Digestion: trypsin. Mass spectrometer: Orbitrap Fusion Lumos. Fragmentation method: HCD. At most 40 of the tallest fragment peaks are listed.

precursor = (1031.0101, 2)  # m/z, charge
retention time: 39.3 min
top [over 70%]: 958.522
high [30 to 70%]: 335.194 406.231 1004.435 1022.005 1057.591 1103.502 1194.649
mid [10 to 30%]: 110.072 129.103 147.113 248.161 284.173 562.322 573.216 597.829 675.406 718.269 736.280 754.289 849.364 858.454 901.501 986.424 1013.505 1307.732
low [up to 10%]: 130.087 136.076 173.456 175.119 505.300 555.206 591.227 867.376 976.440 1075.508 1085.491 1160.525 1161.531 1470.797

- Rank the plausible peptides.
  #1 ETDSGTYIHVGPEIGVASTK: 99%

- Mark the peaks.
  immonium H 110.07; y1-H2O 129.10; y1-NH3 130.09; immonium Y 136.08; y1 147.11; y2 248.16; y3 335.19; y4 406.23; y5 505.30; y6 562.32; b6-H2O 573.22; b6 591.23; y12²⁺ 597.83; y7 675.41; b7-H2O 736.28; b7 754.29; b8-H2O 849.36; y17²⁺ 858.45; b8 867.38; y9 901.50; y10 958.52; a9 976.44; b9-H2O 986.42; b9 1004.44; p-H2O²⁺ 1022.01; y11 1057.59; a10 1075.51; b10-H2O 1085.49; b10 1103.50; b11 1160.53; b11+i 1161.53; y12 1194.65; y13 1307.73; y14 1470.80

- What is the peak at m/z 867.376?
  mz=867.376; ion=b8; description=the first 8 residues (ETDSGTYI), charge 1+

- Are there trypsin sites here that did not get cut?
  The peptide contains none.

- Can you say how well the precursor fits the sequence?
  Theoretical m/z = 1031.0104, thus error = -0.3 ppm.

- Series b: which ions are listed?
  b6, b7, b8, b9, b10 and b11.